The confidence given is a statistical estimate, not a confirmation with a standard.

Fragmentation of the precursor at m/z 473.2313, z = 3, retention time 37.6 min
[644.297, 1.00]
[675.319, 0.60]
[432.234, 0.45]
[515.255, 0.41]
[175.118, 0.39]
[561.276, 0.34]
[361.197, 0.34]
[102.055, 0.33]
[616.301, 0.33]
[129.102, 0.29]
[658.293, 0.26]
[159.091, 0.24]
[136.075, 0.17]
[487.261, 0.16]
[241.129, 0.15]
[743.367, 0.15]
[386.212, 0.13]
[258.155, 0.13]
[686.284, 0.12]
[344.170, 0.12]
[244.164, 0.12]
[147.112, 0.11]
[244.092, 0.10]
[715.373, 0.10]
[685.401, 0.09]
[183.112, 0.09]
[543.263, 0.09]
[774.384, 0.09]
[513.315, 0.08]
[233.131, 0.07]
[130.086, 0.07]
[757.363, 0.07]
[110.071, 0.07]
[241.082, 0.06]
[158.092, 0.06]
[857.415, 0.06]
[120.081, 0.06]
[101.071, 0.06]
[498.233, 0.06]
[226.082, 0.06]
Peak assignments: y1 +R (175.118); y2 +W (361.197); y3 +A (432.234); y4 +E (561.276); y5 +N (675.319); y6 +V (774.384); b2 +TR (258.155); b3 +Q (386.212); b4 +E (515.255); b5 +E (644.297); b6 +V (743.367); b7 +N (857.415); y1-NH3 (158.092); y2-NH3 (344.170); y4-H2O (543.263); y5-NH3 (658.293); y6-NH3 (757.363); b2-NH3 (241.129); b4-NH3 (498.233); a4 (487.261); a5 (616.301); a6 (715.373); int(NE-H2O) (226.082); int(NE) (244.092); imm. Q (101.071); imm. E (102.055); imm. W (159.091)
Candidate: TRQEEVNEAWR
Estimated confidence: confident, 99%
Modifications: none | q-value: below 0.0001 | From protein: SPTA (MEDL_68691, A0A8S3VPY6) | Residues: 262-272 | Species: Mytilus edulis | Order taken from the database: T1-R2

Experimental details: The origin of the sample is Mytilus edulis. Sample conditions: material: digestive gland mitochondria; extract: phosphoprotein enrichment; treatment: normoxic control. Digested with trypsin. Recorded on Q Exactive.